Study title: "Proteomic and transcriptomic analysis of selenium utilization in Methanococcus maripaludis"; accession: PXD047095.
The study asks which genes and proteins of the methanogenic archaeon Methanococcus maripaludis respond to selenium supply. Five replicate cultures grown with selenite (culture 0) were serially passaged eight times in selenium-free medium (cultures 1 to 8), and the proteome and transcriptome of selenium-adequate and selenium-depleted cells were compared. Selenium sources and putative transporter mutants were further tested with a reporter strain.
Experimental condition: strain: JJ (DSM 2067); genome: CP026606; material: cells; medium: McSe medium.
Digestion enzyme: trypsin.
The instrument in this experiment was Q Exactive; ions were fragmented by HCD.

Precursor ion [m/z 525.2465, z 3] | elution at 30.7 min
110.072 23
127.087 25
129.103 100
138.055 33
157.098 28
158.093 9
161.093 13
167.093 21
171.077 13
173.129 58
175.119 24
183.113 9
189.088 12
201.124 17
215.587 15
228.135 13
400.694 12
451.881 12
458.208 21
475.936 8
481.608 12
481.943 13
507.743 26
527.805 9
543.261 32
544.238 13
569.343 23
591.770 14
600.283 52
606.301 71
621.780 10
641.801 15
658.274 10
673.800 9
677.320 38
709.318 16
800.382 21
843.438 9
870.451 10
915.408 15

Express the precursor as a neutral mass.
Neutral mass: 1572.718 Da; formula: (m/z − 1.00728) × 3.

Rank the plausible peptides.
GVAM[Oxidation]NAVDH[Carbamidomethyl]PYGGGR
Chance of being right: 0.90
Next best: none

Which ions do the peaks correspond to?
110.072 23 H immonium
127.087 25 n/a
129.103 100 a2
138.055 33 n/a
157.098 28 b2
158.093 9 y1-NH3
161.093 13 n/a
167.093 21 n/a
171.077 13 n/a
173.129 58 n/a
175.119 24 y1
183.113 9 n/a
189.088 12 n/a
201.124 17 n/a
215.587 15 n/a
228.135 13 b3
400.694 12 y7++
451.881 12 n/a
458.208 21 y8++
475.936 8 n/a
481.608 12 n/a
481.943 13 n/a
507.743 26 y9++
527.805 9 n/a
543.261 32 y10++
544.238 13 n/a
569.343 23 n/a
591.770 14 y11-NH3++
600.283 52 y11++
606.301 71 y6
621.780 10 n/a
641.801 15 y12-CH4SO++
658.274 10 n/a
673.800 9 y12++
677.320 38 y13-CH4SO++
709.318 16 y13++
800.382 21 y7
843.438 9 n/a
870.451 10 n/a
915.408 15 y8